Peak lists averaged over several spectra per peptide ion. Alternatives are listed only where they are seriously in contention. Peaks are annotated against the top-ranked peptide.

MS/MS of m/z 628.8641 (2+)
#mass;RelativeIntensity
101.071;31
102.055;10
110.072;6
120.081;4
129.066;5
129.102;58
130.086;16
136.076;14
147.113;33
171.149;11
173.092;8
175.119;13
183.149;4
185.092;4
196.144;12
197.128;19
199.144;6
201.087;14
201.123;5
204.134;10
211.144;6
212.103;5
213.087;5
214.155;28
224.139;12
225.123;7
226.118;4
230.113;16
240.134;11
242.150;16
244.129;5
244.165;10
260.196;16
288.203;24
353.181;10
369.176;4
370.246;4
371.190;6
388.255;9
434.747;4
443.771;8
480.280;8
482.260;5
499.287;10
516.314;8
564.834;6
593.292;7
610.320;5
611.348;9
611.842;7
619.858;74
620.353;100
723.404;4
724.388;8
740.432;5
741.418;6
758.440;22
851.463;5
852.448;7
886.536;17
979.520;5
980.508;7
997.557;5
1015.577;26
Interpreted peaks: y_1 (147.113), y_2 (260.196), y_3 (388.255), y_4 (516.314), y_6 (758.440), y_7 (886.536), y_7++ (443.771), y_8 (1015.577), y_9++ (564.834), b_2 (242.150), b_3 (371.190), b_4 (499.287), b_6 (741.418), y_1-H2O (129.102), y_1-NH3 (130.086), y_3-H2O (370.246), y_6-H2O (740.432), b_2-H2O (224.139), b_2-NH3 (225.123), b_3-H2O (353.181), b_4-NH3 (482.260), b_5-H2O (610.320), b_6-H2O (723.404), b_6-NH3 (724.388), b_7-H2O (851.463), b_7-NH3 (852.448), b_8-H2O (979.520), b_8-NH3 (980.508), a_1 (101.071), a_2 (214.155), p-H2O++ (619.858), p-NH3++ (620.353), immonium E (102.055)
Proposed peptides:
1) QLEKELQQLK [99%]
Chemical formula: C55H97N15O18
Theoretical neutral mass: 1255.7136 Da
Intensity explained: 69%
Bonds covered: 8 of 9
Taxon: Escherichia coli

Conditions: Sample species: Escherichia coli. Ion dissociation was performed by HCD.